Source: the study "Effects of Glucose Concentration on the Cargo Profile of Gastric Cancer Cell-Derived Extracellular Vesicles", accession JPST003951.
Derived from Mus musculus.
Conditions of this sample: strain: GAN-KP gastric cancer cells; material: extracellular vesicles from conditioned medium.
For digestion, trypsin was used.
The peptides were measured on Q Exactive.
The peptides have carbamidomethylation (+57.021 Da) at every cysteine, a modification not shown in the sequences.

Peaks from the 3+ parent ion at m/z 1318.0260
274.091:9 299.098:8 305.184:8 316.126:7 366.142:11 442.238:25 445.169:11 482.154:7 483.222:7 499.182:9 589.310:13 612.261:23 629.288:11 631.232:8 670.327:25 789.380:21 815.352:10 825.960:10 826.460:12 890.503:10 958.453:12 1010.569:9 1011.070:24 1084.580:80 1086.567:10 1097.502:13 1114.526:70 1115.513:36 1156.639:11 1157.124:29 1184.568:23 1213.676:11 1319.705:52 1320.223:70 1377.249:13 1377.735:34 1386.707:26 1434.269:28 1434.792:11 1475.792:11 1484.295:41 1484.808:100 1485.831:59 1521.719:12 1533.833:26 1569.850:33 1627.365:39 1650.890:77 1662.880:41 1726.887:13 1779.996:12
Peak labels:
305.18  y(3)
442.24  y(4)
589.31  y(5)
789.38  y(7)
1084.58  y(10)
1650.89  y(15)
825.96  y(15)^2
1010.57  y(19)^2
1156.64  y(21)^2
1319.71  y(25)^2
1377.25  y(26)^2
1484.30  y(28)^2
1533.83  y(29)^2
1726.89  y(33)^2
629.29  b(6)
815.35  b(8)
1475.79  y(28)-NH3^2
483.22  b(5)-NH3
612.26  b(6)-NH3
316.13  internal-SNN
445.17  internal-SNNE
826.46  y(15)^2+i
1484.81  y(28)^2+i
Top candidate: AISNNEADAVTLDGGLVYEAGLKPNNLKPVVAEFHGTK [90%]
Explained intensity: 46%
Bond coverage: 15 of 37
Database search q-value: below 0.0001
Neutral mass: 3951.056 Da
Order not shown by the fragments: A1-N5, A7-D8, T11-L12, G14-V17, Y18-E19, A20-K23, P24-K28, P29-V31, A32-E33, G36-K38